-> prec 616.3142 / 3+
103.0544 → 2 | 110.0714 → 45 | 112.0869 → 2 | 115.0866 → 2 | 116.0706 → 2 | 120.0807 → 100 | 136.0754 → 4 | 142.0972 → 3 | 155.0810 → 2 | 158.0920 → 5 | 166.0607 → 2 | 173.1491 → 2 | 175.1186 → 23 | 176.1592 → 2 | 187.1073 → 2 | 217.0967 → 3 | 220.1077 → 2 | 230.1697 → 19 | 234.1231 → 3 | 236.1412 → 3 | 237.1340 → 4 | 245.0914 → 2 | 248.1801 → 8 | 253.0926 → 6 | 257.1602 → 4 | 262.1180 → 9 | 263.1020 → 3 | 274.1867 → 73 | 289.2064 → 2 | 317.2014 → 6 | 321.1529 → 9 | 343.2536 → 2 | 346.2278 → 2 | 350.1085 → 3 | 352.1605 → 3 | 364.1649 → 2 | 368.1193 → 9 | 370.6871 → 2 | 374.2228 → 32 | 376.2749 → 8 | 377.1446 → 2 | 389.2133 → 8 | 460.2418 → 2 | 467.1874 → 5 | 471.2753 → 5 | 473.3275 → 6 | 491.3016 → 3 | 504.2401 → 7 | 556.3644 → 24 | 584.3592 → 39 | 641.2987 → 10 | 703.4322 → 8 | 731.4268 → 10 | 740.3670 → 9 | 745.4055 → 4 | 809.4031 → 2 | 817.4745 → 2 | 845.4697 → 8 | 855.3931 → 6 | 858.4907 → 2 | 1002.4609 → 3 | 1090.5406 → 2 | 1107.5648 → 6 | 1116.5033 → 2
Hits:
1. (+229.16)-SGPLFNFDVHDDVR (prob. 0.99)
PTMs: a TMT 6/10/11-plex tag on the N-terminus
Chemical formula: C80[13C]4H124N21[15N]O25
Error: -0.3 ppm
Explained intensity: 88%
Cleavages seen: 13 of 13
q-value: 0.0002
Observed mass: 1845.921 Da
Order not shown by the fragments: none
What each peak is:
110.0714	imm. H
112.0869	imm. R-NH3
120.0807	imm. F
155.0810	internal-GP
158.0920	y1-NH3
175.1186	y1
230.1697	cleaved tag
234.1231	internal-FN-CO
237.1340	internal-VH
253.0926	internal-HD
257.1602	y2-NH3
262.1180	internal-FN
263.1020	internal-FD
274.1867	y2
289.2064	a1
317.2014	b1
321.1529	y5²⁺
346.2278	a2
352.1605	internal-DVH
368.1193	internal-HDD
370.6871	y6²⁺
374.2228	b2
377.1446	internal-NFD
389.2133	y3
467.1874	internal-DVHD
471.2753	b3
504.2401	y4
556.3644	a4
584.3592	b4
641.2987	y5
703.4322	a5
731.4268	b5
740.3670	y6
817.4745	a6
845.4697	b6
855.3931	y7
1002.4609	y8
1090.5406	b8-NH3
1107.5648	b8
1116.5033	y9

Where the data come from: The origin of the sample is Mus musculus. The sample: material: primary lung fibroblasts; tmt channels: control, hypoosmotic, hyperosmotic, low temperature, high temperature (duplicates) mixed in one run. Digestion protease: trypsin. Run on Q Exactive, fragmented with HCD.